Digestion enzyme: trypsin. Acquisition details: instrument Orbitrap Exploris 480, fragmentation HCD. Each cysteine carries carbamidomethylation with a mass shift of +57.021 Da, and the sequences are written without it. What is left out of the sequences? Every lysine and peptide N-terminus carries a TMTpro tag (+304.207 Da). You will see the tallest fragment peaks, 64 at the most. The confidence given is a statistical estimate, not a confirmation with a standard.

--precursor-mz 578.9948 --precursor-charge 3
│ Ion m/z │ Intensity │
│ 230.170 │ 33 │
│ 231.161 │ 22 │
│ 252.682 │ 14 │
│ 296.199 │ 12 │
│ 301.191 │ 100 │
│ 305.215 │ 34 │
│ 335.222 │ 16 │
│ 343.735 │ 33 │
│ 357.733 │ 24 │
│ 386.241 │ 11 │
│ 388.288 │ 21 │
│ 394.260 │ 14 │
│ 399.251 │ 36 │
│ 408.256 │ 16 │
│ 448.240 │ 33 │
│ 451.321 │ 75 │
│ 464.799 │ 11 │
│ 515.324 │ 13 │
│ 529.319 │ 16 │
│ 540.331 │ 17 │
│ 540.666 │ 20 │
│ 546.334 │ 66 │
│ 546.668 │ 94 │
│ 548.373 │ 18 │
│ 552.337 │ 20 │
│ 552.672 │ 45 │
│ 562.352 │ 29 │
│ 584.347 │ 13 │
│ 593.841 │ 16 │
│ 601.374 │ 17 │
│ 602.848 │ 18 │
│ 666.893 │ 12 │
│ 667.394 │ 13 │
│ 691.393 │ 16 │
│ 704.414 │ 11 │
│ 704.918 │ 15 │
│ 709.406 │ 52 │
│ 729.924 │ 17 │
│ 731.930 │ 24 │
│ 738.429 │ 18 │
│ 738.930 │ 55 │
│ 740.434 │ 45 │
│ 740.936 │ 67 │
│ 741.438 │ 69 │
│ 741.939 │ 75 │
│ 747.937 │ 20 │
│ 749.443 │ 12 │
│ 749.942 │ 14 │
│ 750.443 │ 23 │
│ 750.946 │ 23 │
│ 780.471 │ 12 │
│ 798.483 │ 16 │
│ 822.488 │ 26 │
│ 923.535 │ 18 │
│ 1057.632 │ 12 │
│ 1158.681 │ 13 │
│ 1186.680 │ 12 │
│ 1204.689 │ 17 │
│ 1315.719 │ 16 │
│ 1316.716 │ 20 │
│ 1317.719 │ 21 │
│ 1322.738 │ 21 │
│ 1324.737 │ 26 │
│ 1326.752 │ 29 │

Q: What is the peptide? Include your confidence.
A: RAS[+79.9663]LTLEEK
Chance of being right: 99%

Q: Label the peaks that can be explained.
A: b_1++ (231.161); b_3-H3PO4++ (301.191); intact tag (305.215); b_4-H3PO4++ (357.733); b_5-H3PO4++ (408.256); b_5-H2O++ (448.240); y_1+ (451.321); b_6-H3PO4++ (464.799); b_2-NH3+ (515.324); b_7-H3PO4++ (529.319); parent-H3PO4+++ (546.334); parent-H3PO4+++ isotope (546.668); y_2-H2O+ (562.352); b_8-H3PO4++ (593.841); b_3-H3PO4+ (601.374); y_3-H2O+ (691.393); y_3+ (709.406); y_4+ (822.488); y_5+ (923.535); b_7-H3PO4+ (1057.632); b_8-H3PO4+ (1186.680)

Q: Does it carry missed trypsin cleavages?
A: 1 (after R1).

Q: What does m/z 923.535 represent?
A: It is y_5+ at m/z 923.535: the last 5 residues (TLEEK), charge 1+.

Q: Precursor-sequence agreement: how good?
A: From the calculated m/z, 578.9931, an error of +3.0 ppm follows.